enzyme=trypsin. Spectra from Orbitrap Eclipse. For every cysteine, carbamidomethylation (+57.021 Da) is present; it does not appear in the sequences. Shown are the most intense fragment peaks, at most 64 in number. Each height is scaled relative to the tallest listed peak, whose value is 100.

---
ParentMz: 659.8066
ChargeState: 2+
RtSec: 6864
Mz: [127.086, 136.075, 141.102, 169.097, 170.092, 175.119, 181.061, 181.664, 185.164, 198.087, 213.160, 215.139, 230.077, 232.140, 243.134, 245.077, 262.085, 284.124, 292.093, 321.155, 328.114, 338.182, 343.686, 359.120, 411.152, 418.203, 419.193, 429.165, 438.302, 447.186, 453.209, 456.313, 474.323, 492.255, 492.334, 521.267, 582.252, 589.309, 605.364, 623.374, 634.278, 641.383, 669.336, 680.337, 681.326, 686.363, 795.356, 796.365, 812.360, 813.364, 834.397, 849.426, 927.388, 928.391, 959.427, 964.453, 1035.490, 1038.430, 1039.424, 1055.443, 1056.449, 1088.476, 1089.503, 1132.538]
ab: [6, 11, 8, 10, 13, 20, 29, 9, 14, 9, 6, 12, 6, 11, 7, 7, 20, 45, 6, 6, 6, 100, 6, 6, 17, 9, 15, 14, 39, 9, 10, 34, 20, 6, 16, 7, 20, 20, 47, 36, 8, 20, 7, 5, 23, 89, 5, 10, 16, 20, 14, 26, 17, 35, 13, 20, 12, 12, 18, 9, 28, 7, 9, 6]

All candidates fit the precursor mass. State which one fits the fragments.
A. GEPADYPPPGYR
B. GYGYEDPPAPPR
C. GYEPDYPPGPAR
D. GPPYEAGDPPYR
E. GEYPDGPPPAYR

Answer: A
How many b and y ions does each candidate match? 11 for A, 1 for B, 2 for C, 2 for D and 4 for E.

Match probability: 0.99
Peak annotations: 136.075 Y immonium; 175.119 y1; 284.124 b3; 321.155 y2-NH3; 338.182 y2; 343.686 y6²⁺; 447.186 int. PADY; 492.255 y4; 589.309 y5; 669.336 y6-NH3; 686.363 y6; 849.426 y7; 964.453 y8; 1035.490 y9; 1132.538 y10
Probable second peptide in the scan: NM[Oxidation]QDMVEDYR/2 at m/z 658.77, with 262.085 b2; 453.209 y3; 582.252 y4; 812.360 y6; 927.388 y7; 1055.443 y8